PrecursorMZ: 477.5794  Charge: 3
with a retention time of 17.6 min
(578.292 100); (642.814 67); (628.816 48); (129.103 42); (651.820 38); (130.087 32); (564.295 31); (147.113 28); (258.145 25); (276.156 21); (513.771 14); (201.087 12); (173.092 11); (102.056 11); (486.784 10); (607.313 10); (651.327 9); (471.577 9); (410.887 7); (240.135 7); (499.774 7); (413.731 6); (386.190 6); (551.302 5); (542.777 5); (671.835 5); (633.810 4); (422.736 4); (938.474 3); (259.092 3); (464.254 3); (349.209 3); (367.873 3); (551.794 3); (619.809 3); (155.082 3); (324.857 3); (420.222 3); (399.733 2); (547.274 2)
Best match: AEEERRIAAEEK (confidence 99%)
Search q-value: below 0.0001
Protein match: ATP synthase F(0) complex subunit e, mitochondrial (Atp5me, Q06185)
Residues: 37-48
Protein's organism: Mus musculus
Annotation: 147.113: y1, 276.156: y2, 547.274: y5, 486.784: y8++, 551.302: y9++, 367.873: y9+++, 410.887: y10+++, 201.087: b2, 386.190: b6++, 513.771: b9++, 578.292: b10++, 642.814: b11++, 129.103: y1-H2O, 130.087: y1-NH3, 258.145: y2-H2O, 607.313: y10-NH3++, 671.835: y11-NH3++, 938.474: b8-NH3, 633.810: b11-H2O++, 173.092: a2, 471.577: precursor-H2O+++, 259.092: int(EE), 102.056: imm(E)

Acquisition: Taxon: Mus musculus. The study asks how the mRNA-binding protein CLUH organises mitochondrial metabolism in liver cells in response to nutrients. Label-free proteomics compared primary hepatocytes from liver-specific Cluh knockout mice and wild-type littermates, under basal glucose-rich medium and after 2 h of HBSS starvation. Sample details: material: primary hepatocytes; genotype: liver-specific Cluh knockout. Digest: trypsin. Precursors were fragmented using HCD; instrument: Q Exactive.